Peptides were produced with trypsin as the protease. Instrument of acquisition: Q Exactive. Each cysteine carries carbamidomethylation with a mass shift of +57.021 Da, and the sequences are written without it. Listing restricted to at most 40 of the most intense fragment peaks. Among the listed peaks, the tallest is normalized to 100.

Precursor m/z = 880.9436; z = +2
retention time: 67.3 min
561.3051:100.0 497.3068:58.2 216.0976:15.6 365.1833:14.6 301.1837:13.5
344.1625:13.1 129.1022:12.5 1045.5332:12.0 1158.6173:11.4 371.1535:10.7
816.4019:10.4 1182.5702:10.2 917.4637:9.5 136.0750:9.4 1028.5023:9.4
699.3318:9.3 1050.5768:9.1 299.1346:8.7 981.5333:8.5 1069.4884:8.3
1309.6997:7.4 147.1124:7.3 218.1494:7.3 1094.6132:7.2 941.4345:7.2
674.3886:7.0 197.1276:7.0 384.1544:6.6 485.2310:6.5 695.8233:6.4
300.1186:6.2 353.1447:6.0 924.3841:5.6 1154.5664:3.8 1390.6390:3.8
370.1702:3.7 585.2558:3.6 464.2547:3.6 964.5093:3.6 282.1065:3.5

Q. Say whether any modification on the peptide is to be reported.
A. Yes, the peptide bears oxidation on M14.

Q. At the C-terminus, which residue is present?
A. Lysine (K).

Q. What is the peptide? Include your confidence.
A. QSTASQIQDQIPVM[Oxidation]AK (0.99)

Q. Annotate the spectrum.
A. y1 = 147.11, y2 = 218.15, y3 = 365.18, y4 = 464.25, y5 = 561.31, y6 = 674.39, y9 = 1045.53, y10 = 1158.62, b2 = 216.10, y1-H2O = 129.10, y3-CH4SO = 301.18, y5-CH4SO = 497.31, y9-CH4SO = 981.53, y9-NH3 = 1028.50, y10-CH4SO = 1094.61, y12-CH4SO = 1309.70, b3-H2O = 299.13, b3-NH3 = 300.12, b4-H2O = 370.17, b4-NH3 = 371.15, b6-H2O = 585.26, b7-NH3 = 699.33, b9-H2O = 941.43, b10-H2O = 1069.49, b11-H2O = 1182.57, int. PV = 197.13, int. PVM[Oxidation] = 344.16, int. QIQD = 485.23

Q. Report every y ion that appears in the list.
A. y1, y2, y3, y4, y5, y6, y9 and y10.

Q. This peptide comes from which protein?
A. ADCK (MEDL_39366, A0A8S3T782), residues 97 to 112.